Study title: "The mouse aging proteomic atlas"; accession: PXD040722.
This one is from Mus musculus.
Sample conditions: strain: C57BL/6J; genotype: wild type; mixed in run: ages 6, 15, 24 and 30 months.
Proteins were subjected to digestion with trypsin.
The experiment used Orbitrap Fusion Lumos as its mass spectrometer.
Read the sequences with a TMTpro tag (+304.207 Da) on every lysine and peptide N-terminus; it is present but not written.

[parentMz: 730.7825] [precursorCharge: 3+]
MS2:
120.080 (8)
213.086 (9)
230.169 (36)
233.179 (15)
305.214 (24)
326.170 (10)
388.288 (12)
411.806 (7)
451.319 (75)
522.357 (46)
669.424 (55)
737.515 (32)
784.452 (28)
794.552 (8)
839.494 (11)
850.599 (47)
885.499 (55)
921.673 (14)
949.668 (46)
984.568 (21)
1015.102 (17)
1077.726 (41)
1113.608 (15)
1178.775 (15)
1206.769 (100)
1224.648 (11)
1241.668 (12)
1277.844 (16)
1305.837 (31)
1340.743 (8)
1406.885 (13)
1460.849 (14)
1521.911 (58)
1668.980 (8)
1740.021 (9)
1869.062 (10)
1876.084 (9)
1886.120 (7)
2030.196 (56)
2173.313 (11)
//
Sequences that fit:
1. KLVQEVTDFAK - 99%
Mods: only the fixed ones
Chemical formula: C82[13C]21H171N17[15N]6O27
Precursor error: +0.7 ppm
Backbone bonds with an ion: 10 of 10
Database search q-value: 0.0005
Species: Mus musculus
Precursor neutral mass: 2189.326 Da
Termini: one end was not made by the enzyme
Order not shown by the fragments: none
Annotated peaks: 120.080 is imm(F) | 305.214 is cleaved tag | 451.319 is y1 | 522.357 is y2 | 669.424 is y3 | 737.515 is b1 | 784.452 is y4 | 850.599 is b2 | 885.499 is y5 | 921.673 is a3 | 949.668 is b3 | 984.568 is y6 | 1077.726 is b4 | 1113.608 is y7 | 1178.775 is a5 | 1206.769 is b5 | 1224.648 is y8-NH3 | 1241.668 is y8 | 1277.844 is a6 | 1305.837 is b6 | 1340.743 is y9 | 1406.885 is b7 | 1521.911 is b8 | 1668.980 is b9 | 1740.021 is b10